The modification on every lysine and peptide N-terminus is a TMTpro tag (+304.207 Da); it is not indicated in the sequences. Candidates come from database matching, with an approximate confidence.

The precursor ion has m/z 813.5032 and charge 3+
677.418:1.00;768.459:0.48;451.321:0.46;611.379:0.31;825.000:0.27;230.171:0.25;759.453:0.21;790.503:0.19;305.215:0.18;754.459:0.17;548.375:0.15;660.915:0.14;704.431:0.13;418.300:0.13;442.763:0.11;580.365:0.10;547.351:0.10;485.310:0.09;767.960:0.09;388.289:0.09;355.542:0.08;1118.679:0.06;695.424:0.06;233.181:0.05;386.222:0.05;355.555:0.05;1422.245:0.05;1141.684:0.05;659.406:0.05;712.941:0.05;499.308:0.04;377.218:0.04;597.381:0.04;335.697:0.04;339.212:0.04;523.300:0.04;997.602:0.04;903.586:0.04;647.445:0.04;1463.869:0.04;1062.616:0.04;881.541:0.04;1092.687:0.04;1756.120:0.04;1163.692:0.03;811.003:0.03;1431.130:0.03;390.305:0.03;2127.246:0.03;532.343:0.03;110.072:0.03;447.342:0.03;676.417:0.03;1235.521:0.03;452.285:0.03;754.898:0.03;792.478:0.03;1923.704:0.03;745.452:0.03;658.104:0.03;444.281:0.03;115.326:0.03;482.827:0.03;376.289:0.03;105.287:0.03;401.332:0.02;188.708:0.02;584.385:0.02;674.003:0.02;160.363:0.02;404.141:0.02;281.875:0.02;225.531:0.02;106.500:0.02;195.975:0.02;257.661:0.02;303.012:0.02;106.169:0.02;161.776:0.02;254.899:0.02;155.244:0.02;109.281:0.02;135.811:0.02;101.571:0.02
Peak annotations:
  677.418 y3
  768.459 b8++
  451.321 y1
  611.379 b5++
  825.000 b9++
  759.453 b8-H2O++
  790.503 y4
  305.215 whole tag
  660.915 b6++
  704.431 b7++
  418.300 b1
  580.365 y2
  547.351 b4++
  1118.679 y7
  695.424 b7-H2O++
  659.406 y3-H2O
  339.212 y3++
  903.586 y5
  881.541 b10++
  390.305 a1
  532.343 b2
  452.285 int. QLLP
  482.827 b3++
Rank 1: INKEQVSQLLPEK
Conf.: near certain
Modified residues: only the fixed ones
Chemical formula: C91[13C]21H191N21[15N]6O31
Calculated mass: 2437.4726 Da
Backbone bonds with an ion: 12 of 12
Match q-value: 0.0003
Protein match: Deoxynucleoside triphosphate triphosphohydrolase SAMHD1 (Samhd1, Q60710)
Neutral mass: 2437.488 Da
Order taken from the database: none

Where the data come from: Sample from Mus musculus. Experimental condition: run type: fraction series; material: white adipose tissue; fraction: basic pH reverse phase fraction 40. The proteins had been digested by trypsin. Setup: Q Exactive HF, HCD.